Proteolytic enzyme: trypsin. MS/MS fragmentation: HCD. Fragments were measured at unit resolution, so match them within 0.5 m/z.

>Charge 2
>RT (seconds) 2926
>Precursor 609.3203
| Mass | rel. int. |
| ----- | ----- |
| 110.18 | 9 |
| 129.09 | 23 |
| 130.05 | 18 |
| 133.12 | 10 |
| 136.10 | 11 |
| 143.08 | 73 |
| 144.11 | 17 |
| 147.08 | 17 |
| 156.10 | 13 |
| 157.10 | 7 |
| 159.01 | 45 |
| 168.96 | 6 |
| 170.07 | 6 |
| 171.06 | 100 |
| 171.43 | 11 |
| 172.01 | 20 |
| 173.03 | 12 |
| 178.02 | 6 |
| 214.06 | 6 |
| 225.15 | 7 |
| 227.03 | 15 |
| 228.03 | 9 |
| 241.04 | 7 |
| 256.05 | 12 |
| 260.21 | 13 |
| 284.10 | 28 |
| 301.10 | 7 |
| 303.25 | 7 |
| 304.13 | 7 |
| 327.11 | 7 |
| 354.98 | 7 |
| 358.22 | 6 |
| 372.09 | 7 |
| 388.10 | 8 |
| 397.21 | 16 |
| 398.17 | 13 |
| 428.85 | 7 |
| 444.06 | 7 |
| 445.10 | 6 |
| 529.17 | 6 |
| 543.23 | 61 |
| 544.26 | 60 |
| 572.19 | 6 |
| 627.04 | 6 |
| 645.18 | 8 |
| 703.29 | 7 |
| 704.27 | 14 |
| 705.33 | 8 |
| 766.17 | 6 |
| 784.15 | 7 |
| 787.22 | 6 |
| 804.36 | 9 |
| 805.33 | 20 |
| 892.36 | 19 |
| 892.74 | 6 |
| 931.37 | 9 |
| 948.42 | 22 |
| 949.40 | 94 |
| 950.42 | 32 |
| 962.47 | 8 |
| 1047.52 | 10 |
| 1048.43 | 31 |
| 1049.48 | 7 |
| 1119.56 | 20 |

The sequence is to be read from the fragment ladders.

A precursor at m/z 609.3203 with charge 2+ means a neutral mass of 1216.626 Da.

From a start of water plus a proton (19.018), the y ions read from the C-terminal end:
y1 147.08: +128.06 = K/Q
y2 260.21: +113.13 = L/I
y4 543.23: +283.02 = a mass that would fit P + W
y5 703.29: +160.06 = C(+57.02)
y6 804.36: +101.07 = T
y8 948.42: +144.06 = a mass that would fit G + S
y9 1047.52: +99.10 = V
End of the y ladder to MH+: 170.11 = a mass that would fit A + V, or G + L/I

Beginning at a proton (1.007), read the b ions from the N-terminus:
b2 171.06: +170.05 = a mass that would fit A + V, or G + L/I
b(n) 327.11: +156.05 = a mass that would fit R, or G + V

The complement of y 948.42 lies 56.89 from b 327.11: G
The complement of y 804.36 lies 87.17 from b 327.11: S

These singly charged ions give only part of the sequence: [170.05]VGSTC[Carbamidomethyl][283.02]L(K/Q). L is written for L/I.

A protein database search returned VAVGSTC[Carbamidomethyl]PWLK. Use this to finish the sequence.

170.05: VA, 170.106 by calculation
283.02: PW, 283.132 by calculation
The peptide's calculated mass is 1216.627 Da.

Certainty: confident, 99%
Annotated peaks:
147.08  y1
260.21  y2
543.23  y4
703.29  y5
804.36  y6
948.42  y8
1047.52  y9
171.06  b2
327.11  b4
129.09  y1-H2O
931.37  y8-NH3
143.08  a2
159.01  immonium W